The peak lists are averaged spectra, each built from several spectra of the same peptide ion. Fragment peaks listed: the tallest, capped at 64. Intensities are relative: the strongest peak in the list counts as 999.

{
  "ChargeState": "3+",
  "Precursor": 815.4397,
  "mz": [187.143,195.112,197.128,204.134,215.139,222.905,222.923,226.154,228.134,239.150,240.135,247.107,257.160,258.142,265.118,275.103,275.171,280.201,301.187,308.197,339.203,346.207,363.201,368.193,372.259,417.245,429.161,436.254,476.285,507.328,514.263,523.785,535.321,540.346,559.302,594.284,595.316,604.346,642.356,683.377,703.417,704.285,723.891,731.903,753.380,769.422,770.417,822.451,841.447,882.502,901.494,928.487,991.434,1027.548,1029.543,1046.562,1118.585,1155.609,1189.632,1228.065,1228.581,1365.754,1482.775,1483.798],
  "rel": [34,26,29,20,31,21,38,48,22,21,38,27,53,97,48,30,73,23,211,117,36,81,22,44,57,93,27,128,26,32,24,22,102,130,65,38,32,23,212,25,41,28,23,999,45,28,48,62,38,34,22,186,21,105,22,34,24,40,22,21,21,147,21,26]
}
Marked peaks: {"275.171": "y2+ +QK", "346.207": "y3+ +A", "417.245": "y4+ +A", "642.356": "y6+ +PQ", "770.417": "y7+ +Q", "841.447": "y8+ +A", "928.487": "y9+ +S", "1027.548": "y10+ +V", "1155.609": "y11+ +Q", "1365.754": "y13+ +PI", "683.377": "y13++", "731.903": "y14++ +P", "257.160": "y2-H2O+", "258.142": "y2-NH3+", "753.380": "y7-NH3+", "187.143": "int. IT-CO", "195.112": "int. PP", "197.128": "int. IT-H2O", "215.139": "int. IT", "228.134": "int. QV", "308.197": "int. PPI", "339.203": "int. PIQ", "363.201": "int. PAPP", "368.193": "int. PQAA", "436.254": "int. PPIQ", "476.285": "int. PAPPI", "535.321": "int. PPIQV", "604.346": "int. PAPPIQ"}
Best hit: RAGEITWPAPPIQVSAQPQAAQK
Confidence in the match: near certain
Modifications: none
Formula: C109H174N32O32
Share of listed intensity explained: 67%
Protein match: NAD(P) transhydrogenase subunit alpha (pntA, P07001)
Location: 362-384
Species: Escherichia coli

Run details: Sample origin: Escherichia coli. The method of fragmentation was HCD.